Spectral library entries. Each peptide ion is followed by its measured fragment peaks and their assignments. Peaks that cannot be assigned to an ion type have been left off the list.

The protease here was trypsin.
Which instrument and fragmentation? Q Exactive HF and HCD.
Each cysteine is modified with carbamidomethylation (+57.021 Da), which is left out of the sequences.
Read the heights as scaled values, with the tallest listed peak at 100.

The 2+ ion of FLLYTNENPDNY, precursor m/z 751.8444
120.081(59)(imm. F)  136.075(100)(imm. Y)  182.081(24)(y1)  213.087(26)(int PD)  227.175(8)(int LL)  233.164(53)(a2)
244.094(9)(int NE)  261.159(72)(b2)  279.095(13)(y2-NH3)  296.124(17)(y2)  327.129(35)(int NPD)  374.242(29)(b3)
490.193(8)(y4-H2O)  491.176(15)(y4-NH3)  508.202(58)(y4)  605.217(9)(y5-NH3)  622.242(17)(y5)  864.410(13)(b7-NH3)
881.426(15)(b7)  978.457(15)(b8-NH3)  995.471(17)(b8)
Estimated probability: 99%